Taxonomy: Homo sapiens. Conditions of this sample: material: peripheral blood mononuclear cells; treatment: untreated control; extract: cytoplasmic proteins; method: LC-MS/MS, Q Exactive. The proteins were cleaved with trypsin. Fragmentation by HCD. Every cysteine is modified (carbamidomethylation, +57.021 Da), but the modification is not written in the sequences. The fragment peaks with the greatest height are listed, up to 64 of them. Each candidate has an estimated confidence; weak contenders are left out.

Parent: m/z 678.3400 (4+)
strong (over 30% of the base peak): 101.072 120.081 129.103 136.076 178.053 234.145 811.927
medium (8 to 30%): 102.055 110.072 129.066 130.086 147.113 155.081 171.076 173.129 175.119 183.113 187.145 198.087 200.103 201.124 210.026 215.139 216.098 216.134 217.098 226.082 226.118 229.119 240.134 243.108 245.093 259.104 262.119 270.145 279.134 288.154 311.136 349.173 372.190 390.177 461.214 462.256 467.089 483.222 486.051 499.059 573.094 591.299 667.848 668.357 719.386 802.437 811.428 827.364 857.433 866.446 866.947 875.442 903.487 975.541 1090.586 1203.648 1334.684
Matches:
  FNQAQSGN[Deamidated]IQSTVMLDKQKELDSK (0.50)
  FNQAQ[Deamidated]SGNIQSTVMLDKQKELDSK (0.25)
  FNQAQSGNIQ[Deamidated]STVMLDKQKELDSK (0.10)
  FNQAQSGNIQSTVMLDKQKELDSK with an M+1 precursor (0.10)
From protein: Signal transducer and activator of transcription 1-alpha/beta (STAT1, P42224)
Position in protein: 122-145
Organism: Homo sapiens
Measured neutral mass: 2709.331 Da
Identified fragments (best match): 101.07: immonium Q; 102.06: immonium E; 120.08: immonium F; 129.10: y1-H2O; 130.09: y1-NH3; 147.11: y1; 216.13: y2-H2O; 234.15: y2; 245.09: b2-NH3; 262.12: b2; 270.15: int STV-H2O; 288.15: int STV; 349.17: y3; 372.19: int DKQ; 390.18: b3; 461.21: b4; 462.26: y4; 591.30: y5; 667.85: y11²⁺; 719.39: y6; 811.43: y14²⁺; 811.93: y14²⁺ M+1; 866.45: y15-H2O²⁺; 866.95: y15-NH3²⁺; 975.54: y8; 1090.59: y9; 1203.65: y10; 1334.68: y11